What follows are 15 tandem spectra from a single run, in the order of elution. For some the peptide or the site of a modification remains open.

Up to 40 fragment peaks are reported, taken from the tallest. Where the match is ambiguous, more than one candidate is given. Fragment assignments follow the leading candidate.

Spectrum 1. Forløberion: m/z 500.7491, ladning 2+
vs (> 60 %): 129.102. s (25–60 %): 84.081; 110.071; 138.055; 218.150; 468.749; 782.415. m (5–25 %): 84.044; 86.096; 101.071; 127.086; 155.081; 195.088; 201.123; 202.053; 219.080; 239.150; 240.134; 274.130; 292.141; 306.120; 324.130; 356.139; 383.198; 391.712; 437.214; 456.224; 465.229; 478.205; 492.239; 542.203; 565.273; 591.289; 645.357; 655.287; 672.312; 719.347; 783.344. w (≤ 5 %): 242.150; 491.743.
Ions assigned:
* 218.150 = y2 +KA
* 645.357 = y6
* 782.415 = y7 +H
* 391.712 = y7++
* 465.229 = y8++ +M[Oxidation]
* 219.080 = b2 +AM[Oxidation]
* 356.139 = b3 +H
* 542.203 = b5 +GE
* 655.287 = b6 +L
* 783.344 = b7 +Q
* 456.224 = b8++ +K
* 201.123 = y2-NH3
* 383.198 = y7-NH3++
* 155.081 = b2-CH4SO
* 292.141 = b3-CH4SO
* 478.205 = b5-CH4SO
* 591.289 = b6-CH4SO
* 719.347 = b7-CH4SO
* 468.749 = precursor-CH4SO++
* 491.743 = precursor-H2O++
* 492.239 = precursor-NH3++
* 306.120 = int(HGE-H2O)
* 324.130 = int(HGE)
* 437.214 = int(HGEL)
* 84.044 = imm(E-H2O)
* 84.081 = imm(K-NH3)
* 86.096 = imm(L/I)
* 101.071 = imm(Q)
* 110.071 = imm(H)
Best match: AM[Oxidation]HGELQKA
Est. probability: 0.99

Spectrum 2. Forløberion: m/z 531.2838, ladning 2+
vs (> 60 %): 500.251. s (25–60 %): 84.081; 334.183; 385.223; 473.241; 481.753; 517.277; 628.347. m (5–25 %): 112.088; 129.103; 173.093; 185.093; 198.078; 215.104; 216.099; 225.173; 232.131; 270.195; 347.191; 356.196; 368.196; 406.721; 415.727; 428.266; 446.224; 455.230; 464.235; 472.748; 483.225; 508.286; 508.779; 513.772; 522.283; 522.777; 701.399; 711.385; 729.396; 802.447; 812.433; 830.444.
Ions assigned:
* 232.131 = y2 +NV
* 270.195 = b2 +RL
* 385.223 = b3 +D
* 500.251 = b4 +D
* 628.347 = b5 +K
* 729.396 = b6 +T
* 830.444 = b7 +T
* 415.727 = b7++
* 472.748 = b8++ +N
* 215.104 = y2-NH3
* 368.196 = b3-NH3
* 483.225 = b4-NH3
* 711.385 = b6-H2O
* 356.196 = b6-H2O++
* 812.433 = b7-H2O
* 406.721 = b7-H2O++
* 464.235 = b8-NH3++
* 701.399 = a6
* 802.447 = a7
* 522.283 = precursor-H2O++
* 522.777 = precursor-NH3++
* 216.099 = int(TN)
* 84.081 = imm(K-NH3)
* 112.088 = imm(R-NH3)
Best match: RLDDKTTNV
Est. probability: 0.99

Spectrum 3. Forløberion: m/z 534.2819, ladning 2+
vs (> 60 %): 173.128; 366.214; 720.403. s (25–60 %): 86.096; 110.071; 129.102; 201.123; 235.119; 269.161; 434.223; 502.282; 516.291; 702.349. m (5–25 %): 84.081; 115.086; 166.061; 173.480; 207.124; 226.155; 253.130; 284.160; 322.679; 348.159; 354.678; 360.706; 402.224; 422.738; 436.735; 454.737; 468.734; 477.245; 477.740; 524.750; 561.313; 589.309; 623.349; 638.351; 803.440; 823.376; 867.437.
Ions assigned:
* 269.161 = y2 +HI
* 366.214 = y3 +P
* 623.349 = y5 +KE
* 720.403 = y6 +P
* 360.706 = y6++
* 867.437 = y7 +M[Oxidation]
* 434.223 = y7++
* 201.123 = b2 +SL
* 348.159 = b3 +M[Oxidation]
* 702.349 = b6 +PKE
* 468.734 = b8++ +PH
* 477.245 = y4-H2O
* 803.440 = y7-CH4SO
* 402.224 = y7-CH4SO++
* 284.160 = b3-CH4SO
* 638.351 = b6-CH4SO
* 173.128 = a2
* 502.282 = precursor-CH4SO++
* 207.124 = int(PH-CO)
* 226.155 = int(PK)
* 235.119 = int(PH)
* 589.309 = int(PKEPH)
* 84.081 = imm(K-NH3)
* 86.096 = imm(L/I)
* 110.071 = imm(H)
Best match: SLM[Oxidation]PKEPHI
Est. probability: 0.99

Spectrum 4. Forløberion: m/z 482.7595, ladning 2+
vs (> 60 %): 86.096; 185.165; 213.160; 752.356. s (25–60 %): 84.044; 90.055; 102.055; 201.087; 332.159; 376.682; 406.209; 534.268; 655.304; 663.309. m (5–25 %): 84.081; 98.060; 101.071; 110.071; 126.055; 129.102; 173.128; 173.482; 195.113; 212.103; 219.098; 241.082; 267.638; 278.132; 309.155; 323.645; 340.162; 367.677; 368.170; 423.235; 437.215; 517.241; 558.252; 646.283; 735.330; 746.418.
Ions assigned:
* 90.055 = y1 +A
* 219.098 = y2 +E
* 558.252 = y5 +PNQ
* 655.304 = y6 +P
* 752.356 = y7 +P
* 213.160 = b2 +LV
* 746.418 = b7
* 201.087 = y2-H2O
* 735.330 = y7-NH3
* 185.165 = a2
* 195.113 = int(PP)
* 212.103 = int(PN)
* 309.155 = int(PPN)
* 340.162 = int(PNQ)
* 406.209 = int(PPPN)
* 437.215 = int(PPNQ)
* 534.268 = int(PPPNQ)
* 663.309 = int(PPPNQE)
* 84.044 = imm(E-H2O)
* 86.096 = imm(L/I)
* 101.071 = imm(Q)
* 102.055 = imm(E)
Best match: LVPPPNQEA
Est. probability: 0.99

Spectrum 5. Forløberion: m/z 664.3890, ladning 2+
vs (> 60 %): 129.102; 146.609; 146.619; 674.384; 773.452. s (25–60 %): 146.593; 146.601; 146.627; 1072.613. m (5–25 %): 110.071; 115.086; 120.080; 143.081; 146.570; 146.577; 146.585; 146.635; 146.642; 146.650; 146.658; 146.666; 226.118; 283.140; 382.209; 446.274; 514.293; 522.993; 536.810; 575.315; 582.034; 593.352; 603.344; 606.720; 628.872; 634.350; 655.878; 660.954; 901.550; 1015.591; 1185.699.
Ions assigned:
* 446.274 = y4
* 575.315 = y5 +E
* 674.384 = y6 +V
* 773.452 = y7 +V
* 901.550 = y8 +K
* 1015.591 = y9 +N
* 1072.613 = y10 +G
* 536.810 = y10++
* 1185.699 = y11 +L
* 593.352 = y11++
* 628.872 = y12++ +A
* 143.081 = b2 +AA
* 115.086 = a2
* 655.878 = precursor-NH3++
Best match: AALGNKVVESLRA
Est. probability: 0.99

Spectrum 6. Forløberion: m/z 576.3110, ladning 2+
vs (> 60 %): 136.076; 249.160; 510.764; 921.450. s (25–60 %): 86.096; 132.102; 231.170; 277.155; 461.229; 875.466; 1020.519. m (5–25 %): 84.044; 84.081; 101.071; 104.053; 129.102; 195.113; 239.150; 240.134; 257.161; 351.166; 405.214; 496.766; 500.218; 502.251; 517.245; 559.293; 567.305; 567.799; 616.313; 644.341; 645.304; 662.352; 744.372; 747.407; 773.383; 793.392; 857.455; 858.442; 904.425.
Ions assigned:
* 132.102 = y1 +I
* 231.170 = y2 +V
* 747.407 = y6
* 875.466 = y7 +Q
* 277.155 = b2 +YL
* 405.214 = b3 +Q
* 662.352 = b5 +KE
* 793.392 = b6 +M
* 921.450 = b7 +Q
* 461.229 = b7++
* 1020.519 = b8 +V
* 510.764 = b8++
* 857.455 = y7-H2O
* 858.442 = y7-NH3
* 644.341 = b5-H2O
* 904.425 = b7-NH3
* 502.251 = b8-NH3++
* 249.160 = a2
* 567.305 = precursor-H2O++
* 567.799 = precursor-NH3++
* 257.161 = int(QK)
* 517.245 = int(QKEM)
* 84.044 = imm(E-H2O)
* 84.081 = imm(K-NH3)
* 86.096 = imm(L/I)
* 101.071 = imm(Q)
* 104.053 = imm(M)
* 136.076 = imm(Y)
Best match: YLQKEMQVI
Est. probability: 0.99

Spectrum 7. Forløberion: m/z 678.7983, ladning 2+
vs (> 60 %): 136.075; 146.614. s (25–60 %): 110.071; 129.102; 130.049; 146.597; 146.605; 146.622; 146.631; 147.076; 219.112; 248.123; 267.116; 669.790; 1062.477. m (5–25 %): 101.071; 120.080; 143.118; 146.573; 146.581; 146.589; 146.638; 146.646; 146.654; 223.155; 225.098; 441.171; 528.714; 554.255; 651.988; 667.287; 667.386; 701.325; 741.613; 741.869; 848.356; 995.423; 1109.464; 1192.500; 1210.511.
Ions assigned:
* 147.076 = y1 +Q
* 248.123 = y2 +T
* 1062.477 = y9
* 848.356 = b7
* 995.423 = b8 +F
* 1109.464 = b9 +N
* 1210.511 = b10 +T
* 130.049 = y1-NH3
* 1192.500 = b10-H2O
* 267.116 = a2
* 669.790 = precursor-H2O++
* 225.098 = int(SH)
* 441.171 = int(DTSH)
* 101.071 = imm(Q)
* 110.071 = imm(H)
* 120.080 = imm(F)
* 136.075 = imm(Y)
Best match: YMDTSHLFNTQ
Est. probability: 0.99

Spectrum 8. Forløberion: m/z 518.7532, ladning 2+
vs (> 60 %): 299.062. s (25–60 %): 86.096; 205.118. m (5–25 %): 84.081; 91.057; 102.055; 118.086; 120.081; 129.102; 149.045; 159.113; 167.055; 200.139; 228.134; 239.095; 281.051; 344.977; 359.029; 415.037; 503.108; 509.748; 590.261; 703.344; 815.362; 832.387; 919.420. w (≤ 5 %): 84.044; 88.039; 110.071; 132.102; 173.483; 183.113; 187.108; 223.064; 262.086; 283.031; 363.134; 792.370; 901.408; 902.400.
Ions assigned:
* 118.086 = y1 +V
* 205.118 = y2 +S
* 228.134 = b2 +NL
* 703.344 = b6
* 832.387 = b7 +E
* 919.420 = b8 +S
* 187.108 = y2-H2O
* 815.362 = b7-NH3
* 901.408 = b8-H2O
* 902.400 = b8-NH3
* 200.139 = a2
* 509.748 = precursor-H2O++
* 84.044 = imm(E-H2O)
* 84.081 = imm(K-NH3)
* 86.096 = imm(L/I)
* 102.055 = imm(E)
Best match: NLSKEMESV
Est. probability: 0.50
Could also be: NLTNM[Oxidation]LESV (0.30); other (0.20)

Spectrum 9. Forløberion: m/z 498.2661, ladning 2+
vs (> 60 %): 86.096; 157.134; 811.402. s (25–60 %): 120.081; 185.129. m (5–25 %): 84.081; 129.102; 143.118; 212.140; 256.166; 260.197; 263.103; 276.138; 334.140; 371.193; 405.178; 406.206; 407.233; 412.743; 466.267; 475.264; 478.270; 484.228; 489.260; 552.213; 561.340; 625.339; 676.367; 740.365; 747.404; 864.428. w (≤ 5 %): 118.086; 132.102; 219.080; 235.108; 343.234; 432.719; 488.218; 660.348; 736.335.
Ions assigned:
* 132.102 = y1 +L
* 260.197 = y2 +K
* 407.233 = y3 +M[Oxidation]
* 478.270 = y4 +A
* 625.339 = y5 +F
* 740.365 = y6 +D
* 811.402 = y7 +A
* 406.206 = y7++
* 185.129 = b2 +AL
* 256.166 = b3 +A
* 371.193 = b4 +D
* 736.335 = b7 +FAM[Oxidation]
* 864.428 = b8 +K
* 432.719 = b8++
* 343.234 = y3-CH4SO
* 561.340 = y5-CH4SO
* 676.367 = y6-CH4SO
* 747.404 = y7-CH4SO
* 157.134 = a2
* 466.267 = precursor-CH4SO++
* 489.260 = precursor-H2O++
* 219.080 = int(AM[Oxidation])
* 235.108 = int(DF-CO)
* 263.103 = int(DF)
* 276.138 = int(M[Oxidation]K)
* 334.140 = int(ADF)
* 405.178 = int(ADFA)
* 84.081 = imm(K-NH3)
* 86.096 = imm(L/I)
* 120.081 = imm(F)
Best match: ALADFAM[Oxidation]KL
Est. probability: 0.99

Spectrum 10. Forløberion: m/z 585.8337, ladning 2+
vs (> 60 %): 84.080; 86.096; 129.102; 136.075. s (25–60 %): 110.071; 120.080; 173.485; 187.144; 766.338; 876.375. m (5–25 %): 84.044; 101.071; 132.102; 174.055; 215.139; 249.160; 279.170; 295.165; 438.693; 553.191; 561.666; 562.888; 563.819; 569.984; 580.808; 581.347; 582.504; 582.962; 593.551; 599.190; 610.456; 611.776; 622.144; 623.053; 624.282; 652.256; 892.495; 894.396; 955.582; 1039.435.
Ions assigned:
* 132.102 = y1 +I
* 279.170 = y2 +F
* 892.495 = b7
* 84.080 = imm(K-NH3)
* 86.096 = imm(L/I)
* 120.080 = imm(F)
Best match: KLKDIFM[Oxidation]FI
Est. probability: 0.90

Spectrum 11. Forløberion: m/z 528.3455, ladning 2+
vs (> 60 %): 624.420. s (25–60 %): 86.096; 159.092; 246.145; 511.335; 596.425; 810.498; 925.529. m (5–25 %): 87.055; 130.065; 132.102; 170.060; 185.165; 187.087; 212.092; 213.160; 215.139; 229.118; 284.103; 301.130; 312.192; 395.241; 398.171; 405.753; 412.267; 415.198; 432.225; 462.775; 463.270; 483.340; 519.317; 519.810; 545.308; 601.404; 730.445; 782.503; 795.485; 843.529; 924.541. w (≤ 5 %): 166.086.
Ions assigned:
* 132.102 = y1 +L
* 601.404 = y5
* 730.445 = y6 +E
* 843.529 = y7 +L
* 213.160 = b2 +VL
* 185.165 = a2
* 86.096 = imm(L/I)
Best match: VLLEISRIL
Est. probability: 0.90
Likely co-fragmented peptide: RLAAVLWNL (2+), giving y2 246.145, b4 412.267, y3 432.225, b5 511.335, y4 545.308, b6 624.420, b7 810.498, b8 924.541

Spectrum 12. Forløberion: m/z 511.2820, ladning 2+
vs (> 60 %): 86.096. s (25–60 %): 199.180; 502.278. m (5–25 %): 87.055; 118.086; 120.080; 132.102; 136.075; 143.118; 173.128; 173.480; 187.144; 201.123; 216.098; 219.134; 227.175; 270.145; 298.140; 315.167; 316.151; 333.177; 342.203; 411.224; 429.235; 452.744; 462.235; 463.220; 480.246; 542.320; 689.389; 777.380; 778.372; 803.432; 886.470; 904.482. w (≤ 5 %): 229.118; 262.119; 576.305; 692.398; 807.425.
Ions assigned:
* 118.086 = y1 +V
* 219.134 = y2 +T
* 333.177 = y3 +N
* 480.246 = y4 +F
* 227.175 = b2 +II
* 342.203 = b3 +D
* 429.235 = b4 +S
* 542.320 = b5 +L
* 689.389 = b6 +F
* 803.432 = b7 +N
* 904.482 = b8 +T
* 201.123 = y2-H2O
* 315.167 = y3-H2O
* 316.151 = y3-NH3
* 462.235 = y4-H2O
* 463.220 = y4-NH3
* 576.305 = y5-NH3
* 777.380 = y7-H2O
* 411.224 = b4-H2O
* 886.470 = b8-H2O
* 199.180 = a2
* 502.278 = precursor-H2O++
* 216.098 = int(NT)
* 229.118 = int(ID)
* 262.119 = int(FN)
* 86.096 = imm(L/I)
* 87.055 = imm(N)
* 120.080 = imm(F)
Best match: IIDSLFNTV
Est. probability: 0.99

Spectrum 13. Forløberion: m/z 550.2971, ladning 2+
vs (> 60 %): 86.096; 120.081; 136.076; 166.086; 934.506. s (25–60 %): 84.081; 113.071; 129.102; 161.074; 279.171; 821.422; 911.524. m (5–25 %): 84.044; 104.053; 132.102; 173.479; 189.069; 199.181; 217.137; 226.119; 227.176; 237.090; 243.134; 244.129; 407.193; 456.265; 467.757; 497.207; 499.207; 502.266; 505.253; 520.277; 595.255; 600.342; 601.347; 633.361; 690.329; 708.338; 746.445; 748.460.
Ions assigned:
* 166.086 = y1 +F
* 279.171 = y2 +L
* 748.460 = y6
* 911.524 = y7 +Y
* 456.265 = y7++
* 189.069 = b2 +GM
* 595.255 = b5 +YDK
* 708.338 = b6 +I
* 821.422 = b7 +L
* 934.506 = b8 +L
* 467.757 = b8++
* 690.329 = b6-H2O
* 161.074 = a2
* 199.181 = int(IL-CO)
* 227.176 = int(IL)
* 244.129 = int(DK)
* 407.193 = int(YDK)
* 520.277 = int(YDKI)
* 84.081 = imm(K-NH3)
* 86.096 = imm(L/I)
* 104.053 = imm(M)
* 120.081 = imm(F)
* 136.076 = imm(Y)
Best match: GMYDKILLF
Est. probability: 0.99

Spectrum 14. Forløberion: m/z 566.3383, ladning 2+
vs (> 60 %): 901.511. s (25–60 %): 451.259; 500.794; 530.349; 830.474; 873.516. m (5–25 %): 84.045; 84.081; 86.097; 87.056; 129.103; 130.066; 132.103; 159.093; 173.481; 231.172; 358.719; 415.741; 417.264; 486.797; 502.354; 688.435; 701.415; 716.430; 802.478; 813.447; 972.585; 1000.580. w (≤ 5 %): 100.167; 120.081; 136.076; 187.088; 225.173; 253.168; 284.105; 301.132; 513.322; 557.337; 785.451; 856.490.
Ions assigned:
* 132.103 = y1 +L
* 231.172 = y2 +V
* 417.264 = b3 +RLF
* 530.349 = b4 +L
* 716.430 = b5 +W
* 358.719 = b5++
* 830.474 = b6 +N
* 415.741 = b6++
* 901.511 = b7 +A
* 451.259 = b7++
* 1000.580 = b8 +V
* 500.794 = b8++
* 253.168 = b2-NH3
* 513.322 = b4-NH3
* 813.447 = b6-NH3
* 502.354 = a4
* 688.435 = a5
* 802.478 = a6
* 873.516 = a7
* 972.585 = a8
* 557.337 = precursor-H2O++
* 301.132 = int(WN)
* 86.097 = imm(L/I)
* 87.056 = imm(N)
* 120.081 = imm(F)
* 159.093 = imm(W)
Best match: RLFLWNAVL
Est. probability: 0.99

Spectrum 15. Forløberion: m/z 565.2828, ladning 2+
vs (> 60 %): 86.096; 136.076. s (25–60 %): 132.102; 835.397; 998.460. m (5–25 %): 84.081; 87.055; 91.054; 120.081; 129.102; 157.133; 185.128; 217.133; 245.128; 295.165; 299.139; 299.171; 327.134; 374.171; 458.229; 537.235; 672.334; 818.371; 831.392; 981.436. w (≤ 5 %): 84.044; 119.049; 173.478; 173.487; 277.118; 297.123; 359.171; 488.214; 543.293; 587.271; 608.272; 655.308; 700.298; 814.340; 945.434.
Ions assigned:
* 132.102 = y1 +I
* 295.165 = y2 +Y
* 458.229 = y3 +Y
* 587.271 = y4 +E
* 831.392 = y6 +PF
* 945.434 = y7 +N
* 185.128 = b2 +AL
* 299.171 = b3 +N
* 543.293 = b5 +PF
* 672.334 = b6 +E
* 835.397 = b7 +Y
* 998.460 = b8 +Y
* 655.308 = b6-NH3
* 818.371 = b7-NH3
* 981.436 = b8-NH3
* 157.133 = a2
* 217.133 = int(PF-CO)
* 245.128 = int(PF)
* 277.118 = int(FE)
* 299.139 = int(YY-CO)
* 327.134 = int(YY)
* 359.171 = int(NPF)
* 374.171 = int(PFE)
* 488.214 = int(NPFE)
* 537.235 = int(PFEY)
* 700.298 = int(PFEYY)
* 84.044 = imm(E-H2O)
* 86.096 = imm(L/I)
* 87.055 = imm(N)
* 120.081 = imm(F)
* 136.076 = imm(Y)
Best match: ALNPFEYYI
Est. probability: 0.99

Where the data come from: Species of origin: Homo sapiens. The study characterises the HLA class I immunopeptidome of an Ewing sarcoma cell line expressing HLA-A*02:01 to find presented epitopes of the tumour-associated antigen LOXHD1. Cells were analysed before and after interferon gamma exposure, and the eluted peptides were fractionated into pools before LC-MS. The peptides were not produced by a protease digestion step. Instrument and fragmentation method: Orbitrap Fusion, HCD.